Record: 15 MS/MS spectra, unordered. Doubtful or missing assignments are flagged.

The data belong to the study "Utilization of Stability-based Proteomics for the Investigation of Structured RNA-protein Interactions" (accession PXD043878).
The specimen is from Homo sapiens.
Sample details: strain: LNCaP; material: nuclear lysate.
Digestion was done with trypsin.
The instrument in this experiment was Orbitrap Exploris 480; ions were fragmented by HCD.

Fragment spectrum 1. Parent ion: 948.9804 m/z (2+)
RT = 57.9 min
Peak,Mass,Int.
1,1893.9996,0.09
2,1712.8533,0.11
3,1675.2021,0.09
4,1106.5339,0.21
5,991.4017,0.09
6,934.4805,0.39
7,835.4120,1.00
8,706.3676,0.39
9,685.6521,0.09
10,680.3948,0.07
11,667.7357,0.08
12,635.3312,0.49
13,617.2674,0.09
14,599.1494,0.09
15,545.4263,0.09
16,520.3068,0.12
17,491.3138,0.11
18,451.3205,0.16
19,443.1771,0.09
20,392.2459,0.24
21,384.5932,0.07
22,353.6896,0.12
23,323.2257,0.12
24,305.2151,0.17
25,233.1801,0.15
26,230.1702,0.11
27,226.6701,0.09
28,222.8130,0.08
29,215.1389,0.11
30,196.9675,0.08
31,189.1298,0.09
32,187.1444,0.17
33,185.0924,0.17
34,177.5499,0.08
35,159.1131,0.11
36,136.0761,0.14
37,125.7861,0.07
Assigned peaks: 187.1444 internal-TL-28, 215.1389 internal-TL, 305.2151 whole tag, 392.2459 b1, 520.3068 b2, 635.3312 b3, 706.3676 b4, 835.4120 b5, 934.4805 b6, 1106.5339 b8
Rank 1: [TMTpro]-SQDAEVGDGTTSVTLL
Posterior probability: 85%
Not ruled out: none in contention
Mass error: -9.8 ppm; Neutral mass: 1895.946 Da; Order taken from the database: G7-D8, G9-L16

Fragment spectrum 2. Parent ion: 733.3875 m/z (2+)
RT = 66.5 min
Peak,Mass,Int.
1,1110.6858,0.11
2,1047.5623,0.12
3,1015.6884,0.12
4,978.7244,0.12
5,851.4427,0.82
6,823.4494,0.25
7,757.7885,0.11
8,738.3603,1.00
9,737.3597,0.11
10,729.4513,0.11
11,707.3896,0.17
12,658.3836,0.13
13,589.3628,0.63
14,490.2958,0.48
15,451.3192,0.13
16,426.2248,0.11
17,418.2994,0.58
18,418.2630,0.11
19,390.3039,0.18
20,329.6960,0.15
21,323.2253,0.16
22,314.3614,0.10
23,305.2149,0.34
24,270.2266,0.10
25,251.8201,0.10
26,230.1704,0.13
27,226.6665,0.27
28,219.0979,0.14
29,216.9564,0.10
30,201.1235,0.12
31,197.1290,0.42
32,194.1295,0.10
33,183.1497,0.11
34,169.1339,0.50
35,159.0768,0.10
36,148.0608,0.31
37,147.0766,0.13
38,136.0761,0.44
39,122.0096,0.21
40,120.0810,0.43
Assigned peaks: 148.0608 y1, 219.0979 y2, 305.2149 whole tag, 490.2958 b2, 589.3628 b3, 738.3603 b4, 823.4494 a5, 851.4427 b5, 1047.5623 b7
Rank 1: [TMTpro]-GQVC[Methylthio]LPVISAE
Posterior probability: 99%
Not ruled out: none in contention
Mass error: -2.5 ppm; Neutral mass: 1464.760 Da; Order taken from the database: G1-Q2, P6-V7, I8-S9

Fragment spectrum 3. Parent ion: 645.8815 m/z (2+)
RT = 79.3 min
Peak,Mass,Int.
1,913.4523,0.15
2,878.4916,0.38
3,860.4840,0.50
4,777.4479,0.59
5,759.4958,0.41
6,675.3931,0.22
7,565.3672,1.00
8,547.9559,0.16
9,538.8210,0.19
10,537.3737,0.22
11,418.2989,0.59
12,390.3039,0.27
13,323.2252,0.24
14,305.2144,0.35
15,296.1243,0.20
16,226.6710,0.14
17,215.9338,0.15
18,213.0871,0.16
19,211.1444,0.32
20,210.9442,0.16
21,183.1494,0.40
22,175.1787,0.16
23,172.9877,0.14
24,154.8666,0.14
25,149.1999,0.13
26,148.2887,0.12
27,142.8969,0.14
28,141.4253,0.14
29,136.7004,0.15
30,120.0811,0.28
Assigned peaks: 120.0811 imm. F, 183.1494 internal-PL-28, 211.1444 internal-PL, 213.0871 internal-PD, 305.2144 whole tag, 390.3039 a1, 418.2989 b1, 537.3737 a2, 565.3672 b2, 777.4479 b4, 860.4840 b5-18, 878.4916 b5
Rank 1: [TMTpro]-LFPDTPLAL
Posterior probability: 98%
Not ruled out: none in contention
Mass error: -5.5 ppm; Neutral mass: 1289.748 Da; Order taken from the database: P3-D4, P6-L9

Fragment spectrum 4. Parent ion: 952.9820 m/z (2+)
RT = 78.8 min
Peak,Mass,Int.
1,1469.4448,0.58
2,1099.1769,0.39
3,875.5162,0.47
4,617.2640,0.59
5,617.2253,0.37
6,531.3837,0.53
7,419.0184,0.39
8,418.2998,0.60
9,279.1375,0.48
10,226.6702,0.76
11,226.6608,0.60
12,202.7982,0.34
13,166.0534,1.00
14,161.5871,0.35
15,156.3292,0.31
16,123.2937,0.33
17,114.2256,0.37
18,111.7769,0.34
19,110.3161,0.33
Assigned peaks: 166.0534 y1, 279.1375 y2, 418.2998 b1, 531.3837 b2, 875.5162 b6
Rank 1: [TMTpro]-IIGATDSSGELMFLM[Oxidation]
Posterior probability: 90%
Not ruled out: none in contention
Mass error: -5.3 ppm; Neutral mass: 1903.949 Da; Order taken from the database: G3-D6, S7-F13

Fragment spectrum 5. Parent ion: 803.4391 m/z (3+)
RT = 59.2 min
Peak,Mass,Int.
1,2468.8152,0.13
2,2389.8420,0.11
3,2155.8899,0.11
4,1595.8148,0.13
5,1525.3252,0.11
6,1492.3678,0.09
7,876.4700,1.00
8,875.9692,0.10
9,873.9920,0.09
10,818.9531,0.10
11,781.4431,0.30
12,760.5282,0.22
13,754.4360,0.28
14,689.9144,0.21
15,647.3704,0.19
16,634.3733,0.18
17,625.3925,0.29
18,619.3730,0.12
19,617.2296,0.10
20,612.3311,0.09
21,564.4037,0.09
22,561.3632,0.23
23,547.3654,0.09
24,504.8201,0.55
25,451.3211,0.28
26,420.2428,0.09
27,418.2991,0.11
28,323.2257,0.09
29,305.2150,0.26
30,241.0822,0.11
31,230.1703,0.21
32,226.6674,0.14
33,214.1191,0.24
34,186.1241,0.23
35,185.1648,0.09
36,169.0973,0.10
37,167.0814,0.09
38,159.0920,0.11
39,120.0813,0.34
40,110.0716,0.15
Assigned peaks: 214.1191 y2-18, 305.2150 whole tag, 420.2428 b1, 504.8201 b4^2, 561.3632 b5^2, 625.3925 b6^2, 689.9144 b7^2, 754.4360 b8^2, 818.9531 b9^2, 876.4700 b10^2
Rank 1: [TMTpro]-DK[TMTpro]GVLQEEEDVLVNVN
Posterior probability: 99%
Not ruled out: none in contention
Mass error: -5.7 ppm; Neutral mass: 2407.295 Da; Order taken from the database: K2-V4, V11-N16

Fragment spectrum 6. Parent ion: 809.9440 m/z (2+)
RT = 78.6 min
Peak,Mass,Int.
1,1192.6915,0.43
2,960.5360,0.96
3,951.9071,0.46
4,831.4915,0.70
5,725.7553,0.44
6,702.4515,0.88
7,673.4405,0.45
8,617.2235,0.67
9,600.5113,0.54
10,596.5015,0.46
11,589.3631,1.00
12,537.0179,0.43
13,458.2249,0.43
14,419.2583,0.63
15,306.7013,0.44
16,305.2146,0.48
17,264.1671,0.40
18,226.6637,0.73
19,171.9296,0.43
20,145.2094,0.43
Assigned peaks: 305.2146 whole tag, 419.2583 b1, 589.3631 b3, 702.4515 b4, 831.4915 b5, 960.5360 b6
Rank 1: [TMTpro]-NLGLEELGIELD
Posterior probability: 75%
Not ruled out: none in contention
Neutral mass: 1617.873 Da

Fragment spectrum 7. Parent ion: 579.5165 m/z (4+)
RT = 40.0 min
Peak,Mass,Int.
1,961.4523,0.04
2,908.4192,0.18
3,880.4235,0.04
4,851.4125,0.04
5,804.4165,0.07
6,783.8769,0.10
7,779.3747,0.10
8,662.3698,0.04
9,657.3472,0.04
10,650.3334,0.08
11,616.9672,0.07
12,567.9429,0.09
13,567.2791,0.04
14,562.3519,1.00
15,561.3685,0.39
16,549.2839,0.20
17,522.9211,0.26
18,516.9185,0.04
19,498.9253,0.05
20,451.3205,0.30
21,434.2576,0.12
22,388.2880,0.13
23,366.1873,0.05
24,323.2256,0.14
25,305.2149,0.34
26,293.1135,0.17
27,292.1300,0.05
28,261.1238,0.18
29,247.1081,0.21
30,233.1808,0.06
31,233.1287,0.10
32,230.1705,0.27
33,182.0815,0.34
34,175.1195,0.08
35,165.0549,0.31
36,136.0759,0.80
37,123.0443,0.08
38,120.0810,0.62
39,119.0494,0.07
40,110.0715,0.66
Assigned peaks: 110.0715 imm. H, 120.0810 imm. F, 136.0759 imm. Y, 182.0815 y1, 292.1300 y2-18, 293.1135 y2-17, 305.2149 whole tag, 434.2576 b1, 522.9211 b10^3, 549.2839 b2, 650.3334 b3, 779.3747 b4, 783.8769 b10^2, 880.4235 a5, 908.4192 b5
Rank 1: [TMTpro]-EDTEEHHLRDYFEQY
Posterior probability: 99%
Not ruled out: none in contention
Mass error: -4.1 ppm; Neutral mass: 2314.037 Da; Order taken from the database: H6-D10, Y11-Q14

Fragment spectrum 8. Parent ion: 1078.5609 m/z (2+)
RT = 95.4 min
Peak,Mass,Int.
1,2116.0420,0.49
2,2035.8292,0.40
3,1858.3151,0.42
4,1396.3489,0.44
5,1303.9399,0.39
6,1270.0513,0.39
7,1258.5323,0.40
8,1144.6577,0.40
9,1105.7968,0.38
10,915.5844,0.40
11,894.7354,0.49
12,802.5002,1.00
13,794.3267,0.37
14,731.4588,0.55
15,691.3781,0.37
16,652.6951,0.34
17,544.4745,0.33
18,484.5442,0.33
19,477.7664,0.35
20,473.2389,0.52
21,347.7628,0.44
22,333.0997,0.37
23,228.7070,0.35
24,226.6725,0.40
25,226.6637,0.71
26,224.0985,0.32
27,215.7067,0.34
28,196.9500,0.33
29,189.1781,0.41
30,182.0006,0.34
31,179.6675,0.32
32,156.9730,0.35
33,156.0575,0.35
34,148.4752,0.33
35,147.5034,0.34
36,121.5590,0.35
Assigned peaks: 731.4588 b4, 802.5002 b5, 915.5844 b6, 1144.6577 b8
Rank 1: [TMTpro]-VDIVAINDPFIDLNYM
Posterior probability: 80%
Not ruled out: none in contention
Neutral mass: 2155.107 Da

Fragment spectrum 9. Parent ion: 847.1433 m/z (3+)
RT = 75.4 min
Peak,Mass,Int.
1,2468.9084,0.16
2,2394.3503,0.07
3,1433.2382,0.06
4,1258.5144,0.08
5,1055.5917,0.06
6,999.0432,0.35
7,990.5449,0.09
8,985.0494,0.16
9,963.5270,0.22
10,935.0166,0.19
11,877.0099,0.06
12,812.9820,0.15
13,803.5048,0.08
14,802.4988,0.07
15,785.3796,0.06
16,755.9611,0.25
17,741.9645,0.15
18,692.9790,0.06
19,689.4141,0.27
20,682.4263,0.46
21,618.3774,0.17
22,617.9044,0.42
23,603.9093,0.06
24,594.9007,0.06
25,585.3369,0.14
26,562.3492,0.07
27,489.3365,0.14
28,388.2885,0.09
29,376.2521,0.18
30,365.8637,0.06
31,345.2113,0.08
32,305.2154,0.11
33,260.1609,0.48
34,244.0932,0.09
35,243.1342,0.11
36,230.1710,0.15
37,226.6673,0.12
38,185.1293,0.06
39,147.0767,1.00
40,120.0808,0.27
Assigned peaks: 120.0808 imm. F, 147.0767 y1, 185.1293 internal-AL, 243.1342 y2-17, 244.0932 internal-NE, 260.1609 y2, 305.2154 whole tag, 376.2521 b1, 489.3365 b2, 562.3492 internal-K[TMTpro]E, 617.9044 b6^2, 618.3774 b3, 682.4263 b7^2, 689.4141 b4, 755.9611 b8^2, 802.4988 b5, 812.9820 b9^2, 935.0166 b11^2, 963.5270 b12^2, 999.0432 b13^2, 1055.5917 b14^2
Rank 1: [TMTpro]-AIEALK[TMTpro]EFNEDGALAVLQ
Posterior probability: 99%
Not ruled out: none in contention
Mass error: -4.3 ppm; Neutral mass: 2538.408 Da; Order taken from the database: E10-D11, A15-V16

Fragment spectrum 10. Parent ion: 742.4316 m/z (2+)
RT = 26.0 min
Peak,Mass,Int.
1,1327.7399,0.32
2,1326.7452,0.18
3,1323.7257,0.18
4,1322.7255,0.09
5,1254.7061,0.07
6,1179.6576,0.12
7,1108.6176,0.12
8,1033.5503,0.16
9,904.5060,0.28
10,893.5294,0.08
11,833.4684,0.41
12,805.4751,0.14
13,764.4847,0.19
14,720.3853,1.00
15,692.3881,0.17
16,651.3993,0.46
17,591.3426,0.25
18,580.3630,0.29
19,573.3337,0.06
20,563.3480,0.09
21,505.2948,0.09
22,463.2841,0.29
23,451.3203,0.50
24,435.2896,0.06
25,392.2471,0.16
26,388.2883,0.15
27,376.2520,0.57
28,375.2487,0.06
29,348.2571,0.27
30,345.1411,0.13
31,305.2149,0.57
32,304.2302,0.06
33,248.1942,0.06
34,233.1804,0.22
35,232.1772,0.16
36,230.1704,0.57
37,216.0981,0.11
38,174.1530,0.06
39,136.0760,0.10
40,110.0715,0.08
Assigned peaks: 216.0981 internal-SQ, 305.2149 whole tag, 345.1411 internal-SQE, 348.2571 a1, 376.2520 b1, 435.2896 a2, 451.3203 y1, 463.2841 b2, 563.3480 a3, 573.3337 b3-18, 580.3630 y2, 591.3426 b3, 651.3993 y3, 692.3881 a4, 720.3853 b4, 764.4847 y4, 805.4751 a5, 833.4684 b5, 893.5294 y5, 904.5060 b6, 1033.5503 b7, 1108.6176 y7
Rank 1: [TMTpro]-ASQEIAEK[TMTpro]
Posterior probability: 50%
Not ruled out: [TMTpro]-ASQELAEK[TMTpro] 50%
Neutral mass: 1482.849 Da

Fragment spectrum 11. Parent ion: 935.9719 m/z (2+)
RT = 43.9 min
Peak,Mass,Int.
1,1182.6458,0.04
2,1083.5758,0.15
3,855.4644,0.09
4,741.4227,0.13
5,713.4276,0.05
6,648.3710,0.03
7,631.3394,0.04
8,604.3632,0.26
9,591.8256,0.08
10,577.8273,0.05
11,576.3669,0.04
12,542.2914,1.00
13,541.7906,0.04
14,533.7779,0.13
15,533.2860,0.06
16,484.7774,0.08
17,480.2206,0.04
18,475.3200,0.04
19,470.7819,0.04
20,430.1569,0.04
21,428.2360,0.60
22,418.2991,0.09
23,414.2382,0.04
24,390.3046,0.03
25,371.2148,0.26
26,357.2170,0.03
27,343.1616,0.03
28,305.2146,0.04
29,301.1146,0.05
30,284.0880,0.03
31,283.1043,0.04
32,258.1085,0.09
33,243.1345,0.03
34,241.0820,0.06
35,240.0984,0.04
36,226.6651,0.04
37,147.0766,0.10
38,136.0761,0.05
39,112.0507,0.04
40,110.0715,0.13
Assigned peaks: 110.0715 imm. H, 147.0766 y1, 243.1345 internal-LE, 258.1085 y2-18, 283.1043 internal-EGN-18, 301.1146 internal-EGN, 305.2146 whole tag, 343.1616 internal-NID, 390.3046 a1, 418.2991 b1, 430.1569 y4-17, 475.3200 b2, 480.2206 internal-HNID, 533.2860 b7-18^2, 533.7779 b7-17^2, 542.2914 b7^2, 576.3669 a3, 591.8256 b8^2, 604.3632 b3, 648.3710 b9^2, 713.4276 a4, 741.4227 b4, 855.4644 b5, 1083.5758 b7, 1182.6458 b8
Rank 1: [TMTpro]-LGEHNIDVLEGNEQ
Posterior probability: 99%
Not ruled out: none in contention
Mass error: -5.4 ppm; Neutral mass: 1869.929 Da; Order taken from the database: I6-D7, E10-E13

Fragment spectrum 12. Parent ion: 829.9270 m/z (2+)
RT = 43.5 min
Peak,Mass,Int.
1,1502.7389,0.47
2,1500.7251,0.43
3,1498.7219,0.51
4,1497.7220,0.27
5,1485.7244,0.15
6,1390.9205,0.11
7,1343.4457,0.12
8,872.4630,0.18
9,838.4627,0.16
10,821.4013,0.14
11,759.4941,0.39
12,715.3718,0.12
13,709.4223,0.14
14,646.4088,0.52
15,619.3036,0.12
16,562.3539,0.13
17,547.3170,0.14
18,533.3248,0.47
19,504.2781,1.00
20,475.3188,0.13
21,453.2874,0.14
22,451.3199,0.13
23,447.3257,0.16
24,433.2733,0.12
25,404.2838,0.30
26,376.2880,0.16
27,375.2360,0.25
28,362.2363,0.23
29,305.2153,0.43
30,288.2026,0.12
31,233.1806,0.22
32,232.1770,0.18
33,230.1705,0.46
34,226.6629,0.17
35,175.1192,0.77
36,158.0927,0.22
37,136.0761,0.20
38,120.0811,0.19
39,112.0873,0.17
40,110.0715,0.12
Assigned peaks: 112.0873 imm. R-17, 120.0811 imm. F, 158.0927 y1-17, 175.1192 y1, 288.2026 y2, 305.2153 whole tag, 362.2363 b1, 375.2360 y3, 447.3257 a2, 475.3188 b2, 504.2781 y4, 562.3539 b3, 619.3036 y5, 709.4223 b4, 821.4013 y7, 838.4627 b5
Rank 1: [TMTpro]-GLSFETTDESLR
Posterior probability: 99%
Not ruled out: none in contention
Mass error: -5.4 ppm; Neutral mass: 1657.839 Da; Order taken from the database: none

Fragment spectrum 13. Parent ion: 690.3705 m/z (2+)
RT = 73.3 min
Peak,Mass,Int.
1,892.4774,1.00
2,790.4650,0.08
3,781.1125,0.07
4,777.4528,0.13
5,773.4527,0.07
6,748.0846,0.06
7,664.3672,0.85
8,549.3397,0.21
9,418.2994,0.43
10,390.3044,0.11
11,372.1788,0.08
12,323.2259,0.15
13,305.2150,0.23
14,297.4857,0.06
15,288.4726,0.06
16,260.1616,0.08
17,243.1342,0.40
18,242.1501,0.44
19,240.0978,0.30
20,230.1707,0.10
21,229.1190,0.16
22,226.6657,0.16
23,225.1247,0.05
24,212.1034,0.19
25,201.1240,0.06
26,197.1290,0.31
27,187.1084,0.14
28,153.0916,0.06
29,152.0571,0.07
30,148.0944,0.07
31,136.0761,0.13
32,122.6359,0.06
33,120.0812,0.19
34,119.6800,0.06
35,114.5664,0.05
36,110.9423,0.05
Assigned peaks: 201.1240 internal-DL-28, 229.1190 internal-DL, 242.1501 y2-18, 243.1342 y2-17, 260.1616 y2, 305.2150 whole tag, 372.1788 y3-17, 390.3044 a1, 418.2994 b1, 549.3397 b2, 664.3672 b3, 777.4528 b4, 892.4774 b5
Rank 1: [TMTpro]-LMDLDVEQL
Posterior probability: 99%
Not ruled out: none in contention
Mass error: -5.4 ppm; Neutral mass: 1378.726 Da; Order taken from the database: V6-E7, Q8-L9

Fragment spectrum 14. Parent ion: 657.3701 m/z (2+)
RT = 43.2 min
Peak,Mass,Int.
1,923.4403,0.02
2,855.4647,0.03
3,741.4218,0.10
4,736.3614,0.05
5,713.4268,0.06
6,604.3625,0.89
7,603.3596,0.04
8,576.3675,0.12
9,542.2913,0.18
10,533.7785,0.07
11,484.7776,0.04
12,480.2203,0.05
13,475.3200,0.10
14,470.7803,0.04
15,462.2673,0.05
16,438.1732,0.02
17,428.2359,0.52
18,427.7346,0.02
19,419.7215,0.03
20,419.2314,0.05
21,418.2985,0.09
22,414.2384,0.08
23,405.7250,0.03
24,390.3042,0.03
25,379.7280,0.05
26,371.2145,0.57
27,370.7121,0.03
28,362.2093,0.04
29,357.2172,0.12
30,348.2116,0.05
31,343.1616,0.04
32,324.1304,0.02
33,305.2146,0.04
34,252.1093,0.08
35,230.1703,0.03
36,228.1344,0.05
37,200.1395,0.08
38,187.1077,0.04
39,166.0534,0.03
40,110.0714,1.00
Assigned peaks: 110.0714 imm. H, 200.1395 internal-NI-28, 228.1344 internal-NI, 252.1093 internal-HN, 305.2146 whole tag, 324.1304 internal-GEH, 343.1616 internal-NID, 362.2093 b4-18^2, 371.2145 b4^2, 390.3042 a1, 418.2985 b1, 419.2314 b5-18^2, 419.7215 b5-17^2, 428.2359 b5^2, 438.1732 internal-GEHN, 475.3200 b2, 480.2203 internal-HNID, 484.7776 b6^2, 533.7785 b7-17^2, 542.2913 b7^2, 576.3675 a3, 604.3625 b3, 713.4268 a4, 741.4218 b4, 855.4647 b5
Rank 1: [TMTpro]-LGEHNIDVL
Posterior probability: 98%
Not ruled out: none in contention
Mass error: -4.2 ppm; Neutral mass: 1312.726 Da; Order taken from the database: V8-L9

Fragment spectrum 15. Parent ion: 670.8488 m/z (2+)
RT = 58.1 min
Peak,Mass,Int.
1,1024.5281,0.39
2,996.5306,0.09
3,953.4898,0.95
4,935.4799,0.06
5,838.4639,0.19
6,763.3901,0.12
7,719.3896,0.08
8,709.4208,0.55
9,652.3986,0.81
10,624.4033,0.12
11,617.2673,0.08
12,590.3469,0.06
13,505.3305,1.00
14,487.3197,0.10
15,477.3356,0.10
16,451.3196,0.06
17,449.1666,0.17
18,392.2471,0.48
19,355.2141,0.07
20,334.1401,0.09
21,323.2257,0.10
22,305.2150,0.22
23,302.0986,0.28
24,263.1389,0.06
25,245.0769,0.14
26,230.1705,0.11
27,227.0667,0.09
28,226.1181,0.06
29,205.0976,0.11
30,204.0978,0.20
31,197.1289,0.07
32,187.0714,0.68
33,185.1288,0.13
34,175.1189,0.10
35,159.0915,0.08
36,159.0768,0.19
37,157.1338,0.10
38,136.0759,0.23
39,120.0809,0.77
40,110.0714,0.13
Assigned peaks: 120.0809 imm. F, 157.1338 internal-AL-28, 185.1288 internal-AL, 187.0714 y2-17, 204.0978 y2, 205.0976 internal-FG, 227.0667 internal-ED-18, 245.0769 internal-ED, 302.0986 internal-GED, 305.2150 whole tag, 334.1401 internal-FGE, 392.2471 b1, 449.1666 internal-FGED, 477.3356 a2, 487.3197 b2-18, 505.3305 b2, 624.4033 a3, 652.3986 b3, 709.4208 b4, 838.4639 b5, 935.4799 b6-18, 953.4898 b6, 996.5306 a7, 1024.5281 b7
Rank 1: [TMTpro]-SIFGEDALAN
Posterior probability: 99%
Not ruled out: none in contention
Mass error: -8.5 ppm; Neutral mass: 1339.683 Da; Order taken from the database: A9-N10